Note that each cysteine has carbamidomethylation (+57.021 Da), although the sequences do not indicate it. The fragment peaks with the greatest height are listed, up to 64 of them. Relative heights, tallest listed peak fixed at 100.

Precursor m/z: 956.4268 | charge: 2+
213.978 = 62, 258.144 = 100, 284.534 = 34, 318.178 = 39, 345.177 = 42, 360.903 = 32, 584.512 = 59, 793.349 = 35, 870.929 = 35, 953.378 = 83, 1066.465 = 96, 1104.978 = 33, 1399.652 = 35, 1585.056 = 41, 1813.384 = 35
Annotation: y3 +GNK at 318.178; y7 at 793.349; y8 +C at 953.378; y9 +L at 1066.465; b2 +SK[Acetyl] at 258.144; b3 +S at 345.177
Proposed peptides:
#1 SK[Acetyl]SGSEEVLCDSCIGNK (90%)
Theoretical neutral mass: 1910.8350 Da
Mass error: +2.1 ppm
Share of listed intensity explained: 52%
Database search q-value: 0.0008
Organism: Homo sapiens
Order not shown by the fragments: S1-K2, G4-V8, D11-I14, G15-K17

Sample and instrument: Sample organism: Homo sapiens. The sample: strain: HepG2; material: cells; health: hepatoblastoma; genotype: wild type; extract: lysine acetylation peptide enrichment (pan anti-Kac). Proteolysis was carried out with trypsin. Instrument: Q Exactive HF (fragmentation by HCD).